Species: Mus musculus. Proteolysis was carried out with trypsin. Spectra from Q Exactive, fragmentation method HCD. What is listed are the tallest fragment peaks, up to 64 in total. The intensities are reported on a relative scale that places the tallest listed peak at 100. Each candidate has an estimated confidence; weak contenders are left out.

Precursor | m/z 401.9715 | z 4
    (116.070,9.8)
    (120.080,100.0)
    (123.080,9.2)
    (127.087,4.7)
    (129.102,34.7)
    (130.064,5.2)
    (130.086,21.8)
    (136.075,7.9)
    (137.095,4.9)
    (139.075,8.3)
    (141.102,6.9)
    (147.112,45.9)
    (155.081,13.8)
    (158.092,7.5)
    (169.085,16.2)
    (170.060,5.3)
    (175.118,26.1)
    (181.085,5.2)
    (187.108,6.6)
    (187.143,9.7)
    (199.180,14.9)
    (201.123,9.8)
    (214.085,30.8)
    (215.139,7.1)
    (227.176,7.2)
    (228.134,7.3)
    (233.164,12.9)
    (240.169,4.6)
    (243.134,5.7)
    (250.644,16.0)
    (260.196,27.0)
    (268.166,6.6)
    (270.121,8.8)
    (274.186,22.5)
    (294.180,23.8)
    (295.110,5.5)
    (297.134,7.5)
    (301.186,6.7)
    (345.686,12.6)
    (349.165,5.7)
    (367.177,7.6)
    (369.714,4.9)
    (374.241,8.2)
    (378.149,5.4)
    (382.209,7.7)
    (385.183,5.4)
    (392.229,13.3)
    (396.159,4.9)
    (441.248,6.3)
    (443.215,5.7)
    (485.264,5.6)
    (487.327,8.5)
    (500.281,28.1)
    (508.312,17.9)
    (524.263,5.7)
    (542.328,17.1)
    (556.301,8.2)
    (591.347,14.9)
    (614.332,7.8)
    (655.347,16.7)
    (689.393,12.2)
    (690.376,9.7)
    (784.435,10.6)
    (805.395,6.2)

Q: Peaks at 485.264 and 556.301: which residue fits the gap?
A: For a gap of 71.037, the match is alanine (A), with residue mass 71.037.

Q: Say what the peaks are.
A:
158.092: y1-17
175.118: y1
199.180: a2
227.176: b2
250.644: y4(2+)
274.186: y2
441.248: y8(2+)
485.264: b4
500.281: y4
556.301: b5
614.332: y5
784.435: y7

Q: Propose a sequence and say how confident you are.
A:
  IIEEAPAPGINPEVR (99%)